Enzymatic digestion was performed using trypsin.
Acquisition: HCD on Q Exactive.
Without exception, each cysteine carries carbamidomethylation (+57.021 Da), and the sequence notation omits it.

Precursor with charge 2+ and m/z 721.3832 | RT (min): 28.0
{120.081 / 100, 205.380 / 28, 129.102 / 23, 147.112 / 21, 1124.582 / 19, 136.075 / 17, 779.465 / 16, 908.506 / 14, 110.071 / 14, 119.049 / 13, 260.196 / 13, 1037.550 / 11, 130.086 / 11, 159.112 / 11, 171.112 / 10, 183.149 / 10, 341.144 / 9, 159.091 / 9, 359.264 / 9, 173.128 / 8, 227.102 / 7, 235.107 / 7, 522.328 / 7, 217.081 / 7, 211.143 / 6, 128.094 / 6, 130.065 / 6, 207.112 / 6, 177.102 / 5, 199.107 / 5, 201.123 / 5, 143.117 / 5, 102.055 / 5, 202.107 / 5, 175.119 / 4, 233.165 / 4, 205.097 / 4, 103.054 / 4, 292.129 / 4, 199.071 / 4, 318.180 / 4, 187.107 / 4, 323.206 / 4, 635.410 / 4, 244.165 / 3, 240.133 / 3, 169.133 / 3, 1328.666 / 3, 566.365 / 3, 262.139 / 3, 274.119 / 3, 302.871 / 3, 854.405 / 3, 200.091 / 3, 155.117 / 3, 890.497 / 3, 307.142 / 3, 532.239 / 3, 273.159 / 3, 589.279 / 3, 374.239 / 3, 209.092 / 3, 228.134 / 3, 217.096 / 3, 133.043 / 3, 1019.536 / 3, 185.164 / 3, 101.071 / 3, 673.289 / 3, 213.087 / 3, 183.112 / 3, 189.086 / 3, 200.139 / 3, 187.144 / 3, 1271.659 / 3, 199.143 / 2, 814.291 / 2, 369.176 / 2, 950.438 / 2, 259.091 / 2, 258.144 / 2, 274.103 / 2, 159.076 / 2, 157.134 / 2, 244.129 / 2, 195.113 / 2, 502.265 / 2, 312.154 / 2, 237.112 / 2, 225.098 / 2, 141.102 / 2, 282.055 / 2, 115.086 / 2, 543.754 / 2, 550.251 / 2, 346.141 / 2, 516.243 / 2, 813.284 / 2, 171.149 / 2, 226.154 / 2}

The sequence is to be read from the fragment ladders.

The precursor sits at m/z 721.3832 with charge 2+, so the neutral mass is 1440.752 Da.

y-ion ladder, read starting at the C-terminus, from H2O plus a proton (19.018):
y1 147.112: +128.094 = K
y2 260.196: +113.084 = L/I
y3 359.264: +99.068 = V
y4 522.328: +163.064 = Y
y5 635.410: +113.082 = L/I
y7 779.465: +144.055 = a gap that may be G + S (this step gives no order)
y8 908.506: +129.041 = E
y9 1037.550: +129.044 = E
y10 1124.582: +87.032 = S
y11 1271.659: +147.077 = F
y12 1328.666: +57.007 = G
Subtracting the last y ion from MH+: 113.09 = L/I

b series read N-terminus first; origin at a proton (1.007):
b2 171.112: +170.105 = a gap that may be A + V, or G + L/I (this step gives no order)
b3 318.180: +147.068 = F

So far the sequence reads LGFSEE(144.055 Da)LYVLK, with masses in place of the unread parts. Read L as L or I.

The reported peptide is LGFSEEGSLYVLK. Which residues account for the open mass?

144.055: GS, 144.053 by calculation
Calculated mass 1440.750 Da; observed 1440.752 Da.

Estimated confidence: 0.99
Assignments:
| m/z | ion |
|---|---|
| 102.055 | immonium E |
| 120.081 | immonium F |
| 129.102 | y1-H2O+ |
| 130.086 | y1-NH3+ |
| 136.075 | immonium Y |
| 143.117 | a2+ |
| 147.112 | y1+ |
| 171.112 | b2+ |
| 173.128 | SL-CO internal |
| 177.102 | GF-CO internal |
| 183.112 | SL-H2O internal |
| 189.086 | SE-CO internal |
| 199.071 | SE-H2O internal |
| 201.123 | SL internal |
| 205.097 | GF internal |
| 207.112 | FS-CO internal |
| 217.081 | SE internal |
| 217.096 | FS-H2O internal |
| 235.107 | FS internal |
| 240.133 | GSL-H2O internal |
| 258.144 | GSL internal |
| 259.091 | EE internal |
| 260.196 | y2+ |
| 274.103 | EGS internal |
| 274.119 | GFS-H2O internal |
| 292.129 | GFS internal |
| 318.180 | b3+ |
| 359.264 | y3+ |
| 516.243 | b5-H2O+ |
| 522.328 | y4+ |
| 635.410 | y5+ |
| 779.465 | y7+ |
| 890.497 | y8-H2O+ |
| 908.506 | y8+ |
| 1019.536 | y9-H2O+ |
| 1037.550 | y9+ |
| 1124.582 | y10+ |
| 1271.659 | y11+ |
| 1328.666 | y12+ |